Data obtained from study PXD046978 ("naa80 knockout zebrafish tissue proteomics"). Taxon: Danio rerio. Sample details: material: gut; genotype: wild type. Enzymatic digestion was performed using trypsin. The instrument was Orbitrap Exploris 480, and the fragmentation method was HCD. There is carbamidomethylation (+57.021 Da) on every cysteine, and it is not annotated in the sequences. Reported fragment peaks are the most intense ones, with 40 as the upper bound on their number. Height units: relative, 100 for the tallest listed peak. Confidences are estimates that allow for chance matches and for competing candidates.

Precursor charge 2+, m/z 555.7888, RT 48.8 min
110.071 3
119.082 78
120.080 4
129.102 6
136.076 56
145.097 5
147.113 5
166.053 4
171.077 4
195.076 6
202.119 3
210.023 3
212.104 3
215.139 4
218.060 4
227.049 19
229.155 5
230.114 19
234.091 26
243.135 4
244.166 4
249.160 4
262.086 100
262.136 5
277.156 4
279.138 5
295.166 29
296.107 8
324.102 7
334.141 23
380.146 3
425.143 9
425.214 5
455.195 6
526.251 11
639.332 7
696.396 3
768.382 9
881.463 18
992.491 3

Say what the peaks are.
147.11 (y1); 526.25 (y4); 639.33 (y5); 768.38 (y6); 881.46 (y7); 230.11 (b2); 129.10 (y1-H2O); 992.49 (y8-NH3); 212.10 (b2-H2O); 202.12 (a2); 380.15 (int. TYD); 136.08 (Imm-Y)

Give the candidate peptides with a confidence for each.
TQLEITYDK
Assignment confidence: 99%

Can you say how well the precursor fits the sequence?
The theoretical m/z is 555.7875, which gives an error of +2.3 ppm.

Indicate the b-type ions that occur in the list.
b2.

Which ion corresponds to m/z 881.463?
The peak at m/z 881.463 is y7: the last 7 residues (LEITYDK), charge 1+.